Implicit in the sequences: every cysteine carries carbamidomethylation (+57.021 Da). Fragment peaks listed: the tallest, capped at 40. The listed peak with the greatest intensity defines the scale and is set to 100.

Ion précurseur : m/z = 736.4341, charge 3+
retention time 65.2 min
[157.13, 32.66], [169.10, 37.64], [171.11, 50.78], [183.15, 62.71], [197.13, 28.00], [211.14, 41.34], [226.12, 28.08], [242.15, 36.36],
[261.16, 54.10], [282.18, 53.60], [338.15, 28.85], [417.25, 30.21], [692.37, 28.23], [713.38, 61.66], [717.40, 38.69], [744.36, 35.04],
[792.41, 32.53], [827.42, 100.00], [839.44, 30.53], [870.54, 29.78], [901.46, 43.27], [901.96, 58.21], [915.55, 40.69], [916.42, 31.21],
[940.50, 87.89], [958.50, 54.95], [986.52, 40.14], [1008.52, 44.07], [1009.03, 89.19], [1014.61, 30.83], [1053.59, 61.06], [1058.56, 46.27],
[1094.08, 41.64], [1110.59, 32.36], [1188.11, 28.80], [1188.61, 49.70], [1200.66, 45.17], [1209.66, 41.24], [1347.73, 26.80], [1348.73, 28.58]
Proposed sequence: no peptide assigned
Observed mass: 2206.280 Da

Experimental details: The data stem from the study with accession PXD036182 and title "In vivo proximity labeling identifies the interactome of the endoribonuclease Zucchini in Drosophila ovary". The specimen is from Drosophila melanogaster. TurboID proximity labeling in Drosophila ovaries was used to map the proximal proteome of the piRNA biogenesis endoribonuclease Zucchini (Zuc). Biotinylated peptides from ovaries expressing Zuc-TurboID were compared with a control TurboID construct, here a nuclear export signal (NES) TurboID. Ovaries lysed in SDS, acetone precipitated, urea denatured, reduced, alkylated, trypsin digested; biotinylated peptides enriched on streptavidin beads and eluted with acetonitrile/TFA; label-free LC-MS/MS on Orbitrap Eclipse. Sample conditions: material: ovary; genotype: transgenic Zucchini-TurboID; treatment: bait: Zucchini-TurboID; extract: streptavidin-enriched biotinylated peptides. Digestion: trypsin. Acquisition: HCD on Orbitrap Eclipse.